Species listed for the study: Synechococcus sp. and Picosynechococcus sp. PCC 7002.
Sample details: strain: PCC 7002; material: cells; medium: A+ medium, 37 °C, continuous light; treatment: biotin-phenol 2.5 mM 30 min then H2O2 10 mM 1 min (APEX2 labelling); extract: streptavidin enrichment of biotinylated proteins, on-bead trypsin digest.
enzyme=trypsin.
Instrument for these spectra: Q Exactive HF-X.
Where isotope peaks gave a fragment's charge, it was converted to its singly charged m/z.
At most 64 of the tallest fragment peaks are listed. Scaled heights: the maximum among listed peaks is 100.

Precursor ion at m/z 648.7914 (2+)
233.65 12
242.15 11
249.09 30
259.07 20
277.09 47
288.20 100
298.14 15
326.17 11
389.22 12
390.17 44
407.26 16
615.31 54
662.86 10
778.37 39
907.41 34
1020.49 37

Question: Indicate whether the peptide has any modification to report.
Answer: Yes; oxidation on M1.

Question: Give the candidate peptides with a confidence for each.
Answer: M[+15.9949]ELEYPDDLR (99%)

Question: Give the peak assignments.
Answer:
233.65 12 n/a
242.15 11 n/a
249.09 30 a2+
259.07 20 b2-H2O+
277.09 47 b2+
288.20 100 y2+
298.14 15 n/a
326.17 11 b3-CH4SO+
389.22 12 n/a
390.17 44 b3+
407.26 16 n/a
615.31 54 y5+
662.86 10 n/a
778.37 39 y6+
907.41 34 y7+
1020.49 37 y8+

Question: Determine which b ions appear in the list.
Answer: b2 and b3.

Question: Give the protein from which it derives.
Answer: Glycine cleavage system H protein (gcvH, B1XNI3, Picosynechococcus sp.), residues 1 to 10.